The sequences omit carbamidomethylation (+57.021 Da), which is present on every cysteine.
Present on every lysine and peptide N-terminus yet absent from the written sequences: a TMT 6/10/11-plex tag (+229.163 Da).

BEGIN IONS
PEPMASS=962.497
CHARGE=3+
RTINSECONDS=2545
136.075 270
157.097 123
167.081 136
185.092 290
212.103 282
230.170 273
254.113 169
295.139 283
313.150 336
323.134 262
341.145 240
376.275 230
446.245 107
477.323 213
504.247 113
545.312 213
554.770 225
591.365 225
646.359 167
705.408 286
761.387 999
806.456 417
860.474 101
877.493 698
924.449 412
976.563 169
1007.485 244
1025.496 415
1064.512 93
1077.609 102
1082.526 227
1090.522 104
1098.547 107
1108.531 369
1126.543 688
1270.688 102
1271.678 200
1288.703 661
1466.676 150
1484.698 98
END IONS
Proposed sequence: ESVTDYTTPSSSLPNTVATNNTK
Chance of being right: 0.99
Share of listed intensity explained: 87%; Bonds covered: 17 of 22; Protein: Protein PRRC2C (PRRC2C, Q9Y520); Organism: Homo sapiens; Stretches of unproven order: E1-S2, P9-S12, P14-N15
Assignments: 136.08 [imm(Y)] | 157.10 [int. PS-CO] | 167.08 [int. PS-H2O] | 185.09 [int. PS] | 212.10 [int. PN] | 230.17 [intact tag] | 295.14 [int. PNT-H2O] | 313.15 [int. PNT] | 376.28 [y_1] | 446.25 [b_2] | 477.32 [y_2] | 545.31 [b_3] | 591.37 [y_3] | 646.36 [b_4] | 705.41 [y_4] | 761.39 [b_5] | 806.46 [y_5] | 860.47 [y_6-NH3] | 877.49 [y_6] | 924.45 [b_6] | 976.56 [y_7] | 1007.49 [b_7-H2O] | 1025.50 [b_7] | 1077.61 [y_8] | 1098.55 [a_8] | 1108.53 [b_8-H2O] | 1126.54 [b_8] | 1270.69 [y_10-H2O] | 1271.68 [y_10-NH3] | 1288.70 [y_10] | 1466.68 [b_12-H2O] | 1484.70 [b_12]

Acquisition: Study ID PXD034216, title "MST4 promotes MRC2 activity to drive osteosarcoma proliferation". The material is from Homo sapiens. Experimental condition: strain: SaOS-2; material: osteosarcoma cells; tmt mix: MST4 overexpression and empty vector control, three replicates each. Proteins were proteolysed with trypsin. MS instrument: Orbitrap Fusion | fragmentation: HCD.